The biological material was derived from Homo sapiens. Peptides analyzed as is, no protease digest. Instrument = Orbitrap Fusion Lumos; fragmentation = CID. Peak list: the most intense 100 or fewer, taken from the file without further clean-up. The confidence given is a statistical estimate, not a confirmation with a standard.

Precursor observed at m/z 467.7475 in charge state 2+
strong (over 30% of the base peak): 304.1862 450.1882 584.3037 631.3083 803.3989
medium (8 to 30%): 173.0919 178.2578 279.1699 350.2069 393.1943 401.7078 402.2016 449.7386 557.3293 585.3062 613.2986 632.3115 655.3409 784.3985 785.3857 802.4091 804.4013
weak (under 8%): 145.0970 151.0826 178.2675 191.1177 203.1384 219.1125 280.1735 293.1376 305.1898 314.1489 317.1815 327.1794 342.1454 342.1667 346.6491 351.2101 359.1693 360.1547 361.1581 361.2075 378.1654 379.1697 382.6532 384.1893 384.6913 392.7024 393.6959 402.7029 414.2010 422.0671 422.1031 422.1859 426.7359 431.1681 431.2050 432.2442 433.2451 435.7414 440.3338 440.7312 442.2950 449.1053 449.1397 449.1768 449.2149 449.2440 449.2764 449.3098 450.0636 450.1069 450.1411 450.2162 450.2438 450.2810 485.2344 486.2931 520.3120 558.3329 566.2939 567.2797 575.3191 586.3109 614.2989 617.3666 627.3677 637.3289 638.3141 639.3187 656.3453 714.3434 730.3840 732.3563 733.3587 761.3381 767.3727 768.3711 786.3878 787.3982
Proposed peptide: ETFPGVTAL
Certainty: 0.99
Next best: none close
Modifications: none; Chemical formula: C43H67N9O14; Precursor mass error: -0.3 ppm; Cleavages seen: 4 of 8; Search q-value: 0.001; Residues the ladder does not order: E1-F3, P4-V6
Identified fragments: 145.10 is int(TA-CO), 173.09 is int(TA), 203.14 is y_2, 304.19 is y_3, 305.19 is y_3 isotope, 360.15 is b_3-H2O, 361.16 is b_3-H2O isotope, 378.17 is b_3, 379.17 is b_3 isotope, 557.33 is y_6, 558.33 is y_6 isotope, 613.30 is b_6-H2O, 614.30 is b_6-H2O isotope, 631.31 is b_6, 632.31 is b_6 isotope, 714.34 is b_7-H2O, 732.36 is b_7, 733.36 is b_7 isotope, 785.39 is b_8-H2O, 786.39 is b_8-H2O isotope, 787.40 is b_8-H2O 2nd isotope, 803.40 is b_8, 804.40 is b_8 isotope
Likely also present: EVANAVAFI (2+), giving 279.17 is y_2, 350.21 is y_3, 414.20 is b_4, 449.28 is y_4, 485.23 is b_5, 520.31 is y_5, 584.30 is b_6, 655.34 is b_7, 802.41 is b_8